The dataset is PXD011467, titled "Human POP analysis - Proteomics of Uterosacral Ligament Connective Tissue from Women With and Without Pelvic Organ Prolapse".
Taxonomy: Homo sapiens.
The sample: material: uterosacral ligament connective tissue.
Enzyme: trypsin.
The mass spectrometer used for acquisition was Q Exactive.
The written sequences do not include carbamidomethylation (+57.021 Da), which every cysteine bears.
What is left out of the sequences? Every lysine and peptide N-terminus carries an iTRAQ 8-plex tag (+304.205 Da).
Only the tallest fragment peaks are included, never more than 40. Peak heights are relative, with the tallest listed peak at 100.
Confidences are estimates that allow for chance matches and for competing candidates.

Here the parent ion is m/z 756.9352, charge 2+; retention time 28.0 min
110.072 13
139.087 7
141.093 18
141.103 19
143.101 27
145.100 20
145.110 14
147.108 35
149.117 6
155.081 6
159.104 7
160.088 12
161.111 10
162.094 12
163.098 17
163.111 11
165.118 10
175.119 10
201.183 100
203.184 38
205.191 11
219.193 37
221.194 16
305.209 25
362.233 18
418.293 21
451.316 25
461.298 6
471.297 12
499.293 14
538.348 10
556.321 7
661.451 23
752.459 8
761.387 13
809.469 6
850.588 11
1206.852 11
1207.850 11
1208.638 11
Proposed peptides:
- GHFDTLSK: 99%
Mods: only the fixed ones
Molecular formula: C54[13C]14H109N17[15N]2O19
Monoisotopic mass: 1511.8558 Da
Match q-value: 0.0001
Species: Homo sapiens
Neutral mass: 1511.856 Da
Stretches of unproven order: F3-D4, T5-L6
Fragment assignments: y1 = 451.316, y2 = 538.348, b1 = 362.233, b2 = 499.293, b4 = 761.387, a2 = 471.297, H immonium = 110.072